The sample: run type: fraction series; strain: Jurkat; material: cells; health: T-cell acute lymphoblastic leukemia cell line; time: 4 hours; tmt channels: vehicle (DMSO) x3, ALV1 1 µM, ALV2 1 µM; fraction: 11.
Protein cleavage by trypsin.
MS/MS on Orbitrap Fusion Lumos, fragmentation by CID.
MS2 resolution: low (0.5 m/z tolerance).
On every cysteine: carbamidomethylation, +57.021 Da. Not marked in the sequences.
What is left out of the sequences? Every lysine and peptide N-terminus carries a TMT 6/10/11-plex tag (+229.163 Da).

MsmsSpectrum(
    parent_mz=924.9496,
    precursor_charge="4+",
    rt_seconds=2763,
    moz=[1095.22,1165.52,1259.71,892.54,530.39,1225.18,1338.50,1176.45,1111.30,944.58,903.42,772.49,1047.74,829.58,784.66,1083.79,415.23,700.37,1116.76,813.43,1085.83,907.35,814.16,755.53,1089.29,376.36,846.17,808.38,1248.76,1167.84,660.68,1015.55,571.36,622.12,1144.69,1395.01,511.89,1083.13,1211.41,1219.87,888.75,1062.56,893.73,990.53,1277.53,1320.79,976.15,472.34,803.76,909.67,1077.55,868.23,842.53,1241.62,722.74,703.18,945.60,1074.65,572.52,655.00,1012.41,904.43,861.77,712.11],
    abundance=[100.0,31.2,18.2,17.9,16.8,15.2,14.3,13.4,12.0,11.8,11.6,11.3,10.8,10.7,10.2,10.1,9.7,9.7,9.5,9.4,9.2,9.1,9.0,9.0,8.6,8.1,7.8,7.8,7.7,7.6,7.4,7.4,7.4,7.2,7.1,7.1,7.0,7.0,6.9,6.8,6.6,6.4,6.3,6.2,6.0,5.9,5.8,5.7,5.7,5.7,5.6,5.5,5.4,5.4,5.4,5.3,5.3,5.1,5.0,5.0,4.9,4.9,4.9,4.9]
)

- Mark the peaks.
  415.23: y4, 772.49: y5 +K, 909.67: y6 +H, 511.89: y7^2+ +I, 1248.76: y9 +PE, 803.76: y10^2+ +K, 868.23: y11^2+ +E, 1047.74: y14^2+ +DDE, 1083.13: y15^2+ +A, 1176.45: y17^2+ +GE, 784.66: y17^3+, 1219.87: y18^2+ +S, 472.34: b2 +NQ, 571.36: b3 +V, 700.37: b4 +E, 829.58: b5 +E, 944.58: b6 +D, 1015.55: b7 +A, 1144.69: b8 +E, 1259.71: b9 +D, 1225.18: b18^2+, 1338.50: b20^2+ +PE, 1095.22: b23^3+ +IHK, 755.53: y5-17, 892.54: y6-17, 1241.62: b9-18, 893.73: y6-17 M+1, 945.60: b6 M+1

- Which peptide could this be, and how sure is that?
    NQVEEDAEDSGEADDEEKPEIHKPGQN, very high, 99%